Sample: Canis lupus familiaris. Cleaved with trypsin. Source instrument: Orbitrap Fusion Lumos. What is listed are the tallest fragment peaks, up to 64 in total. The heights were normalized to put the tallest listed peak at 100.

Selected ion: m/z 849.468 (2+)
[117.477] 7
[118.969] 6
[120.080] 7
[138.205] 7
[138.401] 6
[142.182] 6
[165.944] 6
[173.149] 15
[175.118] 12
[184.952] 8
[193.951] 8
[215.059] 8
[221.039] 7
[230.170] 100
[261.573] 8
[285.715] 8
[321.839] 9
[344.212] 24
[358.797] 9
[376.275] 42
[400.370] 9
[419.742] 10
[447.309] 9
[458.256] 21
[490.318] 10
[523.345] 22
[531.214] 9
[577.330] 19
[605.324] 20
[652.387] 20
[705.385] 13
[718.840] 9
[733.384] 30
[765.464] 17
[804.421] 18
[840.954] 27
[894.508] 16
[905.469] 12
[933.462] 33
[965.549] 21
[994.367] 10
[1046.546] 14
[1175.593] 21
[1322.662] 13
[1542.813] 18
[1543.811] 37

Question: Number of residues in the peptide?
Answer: Length: 10 residues.

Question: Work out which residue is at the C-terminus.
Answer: Lysine (K)

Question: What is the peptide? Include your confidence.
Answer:
* [TMT6plex]-NNFQAELEFK[TMT6plex] (confidence 99%)

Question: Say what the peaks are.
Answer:
120.080  imm(F)
230.170  tag ion
344.212  b1
376.275  y1
458.256  b2
523.345  y2
577.330  a3
605.324  b3
652.387  y3
705.385  a4
733.384  b4
765.464  y4
804.421  b5
840.954  precursor-NH3++
894.508  y5
905.469  a6
933.462  b6
965.549  y6
1046.546  b7
1175.593  b8
1322.662  b9

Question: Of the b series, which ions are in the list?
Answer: b1, b2, b3, b4, b5, b6, b7, b8 and b9.